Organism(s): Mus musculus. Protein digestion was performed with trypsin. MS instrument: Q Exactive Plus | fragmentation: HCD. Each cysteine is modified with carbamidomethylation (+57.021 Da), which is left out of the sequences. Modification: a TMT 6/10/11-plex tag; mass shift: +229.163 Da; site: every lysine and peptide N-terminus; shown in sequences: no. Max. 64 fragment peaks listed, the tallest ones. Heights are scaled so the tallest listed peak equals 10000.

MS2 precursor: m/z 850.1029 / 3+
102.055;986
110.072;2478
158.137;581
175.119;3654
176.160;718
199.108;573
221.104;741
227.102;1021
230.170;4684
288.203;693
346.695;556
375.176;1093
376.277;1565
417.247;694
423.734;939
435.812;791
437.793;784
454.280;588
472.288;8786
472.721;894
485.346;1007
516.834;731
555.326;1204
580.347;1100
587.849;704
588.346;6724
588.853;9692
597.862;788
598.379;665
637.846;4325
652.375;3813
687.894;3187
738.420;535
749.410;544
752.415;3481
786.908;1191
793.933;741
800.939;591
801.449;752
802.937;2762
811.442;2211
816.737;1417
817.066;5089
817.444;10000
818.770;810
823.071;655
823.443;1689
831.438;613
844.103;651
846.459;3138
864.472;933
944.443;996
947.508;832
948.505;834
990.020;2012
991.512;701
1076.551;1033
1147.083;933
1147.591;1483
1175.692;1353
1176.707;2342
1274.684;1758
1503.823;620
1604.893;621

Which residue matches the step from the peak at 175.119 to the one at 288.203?
A residue mass of 113.084, that of leucine or isoleucine (L/I), matches the observed gap of 113.084.

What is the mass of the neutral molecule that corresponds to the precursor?
Computed: 2547.287 Da. Method: (m/z − 1.00728) × 3.

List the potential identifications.
KLSSWDQAETPGHT(ph)PSLR
ID confidence: 99%
Next best: none found

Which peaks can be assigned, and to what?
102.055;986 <immonium E>
110.072;2478 <immonium H>
158.137;581 <unassigned>
175.119;3654 <y1>
176.160;718 <unassigned>
199.108;573 <TP internal>
221.104;741 <unassigned>
227.102;1021 <unassigned>
230.170;4684 <intact tag>
288.203;693 <y2>
346.695;556 <y6-H3PO4 2+>
375.176;1093 <unassigned>
376.277;1565 <unassigned>
417.247;694 <unassigned>
423.734;939 <y8-H3PO4 2+>
435.812;791 <unassigned>
437.793;784 <b4 2+>
454.280;588 <y4-H2O>
472.288;8786 <y4>
472.721;894 <y8 2+>
485.346;1007 <unassigned>
516.834;731 <unassigned>
555.326;1204 <y5-H3PO4>
580.347;1100 <unassigned>
587.849;704 <unassigned>
588.346;6724 <b6 2+>
588.853;9692 <b6 2+ isotope>
597.862;788 <unassigned>
598.379;665 <unassigned>
637.846;4325 <unassigned>
652.375;3813 <b7 2+>
687.894;3187 <b8 2+>
738.420;535 <unassigned>
749.410;544 <y7-H3PO4>
752.415;3481 <b9 2+>
786.908;1191 <unassigned>
793.933;741 <b10-H2O 2+>
800.939;591 <unassigned>
801.449;752 <unassigned>
802.937;2762 <b10 2+>
811.442;2211 <unassigned>
816.737;1417 <unassigned>
817.066;5089 <unassigned>
817.444;10000 <prec-H3PO4 3+>
818.770;810 <unassigned>
823.071;655 <unassigned>
823.443;1689 <unassigned>
831.438;613 <unassigned>
844.103;651 <prec-H2O 3+>
846.459;3138 <y8-H3PO4>
864.472;933 <unassigned>
944.443;996 <y8>
947.508;832 <y9-H3PO4>
948.505;834 <b13 2+>
990.020;2012 <b14-H3PO4 2+>
991.512;701 <unassigned>
1076.551;1033 <y10-H3PO4>
1147.083;933 <unassigned>
1147.591;1483 <y11-H3PO4>
1175.692;1353 <b6>
1176.707;2342 <unassigned>
1274.684;1758 <unassigned>
1503.823;620 <b9>
1604.893;621 <unassigned>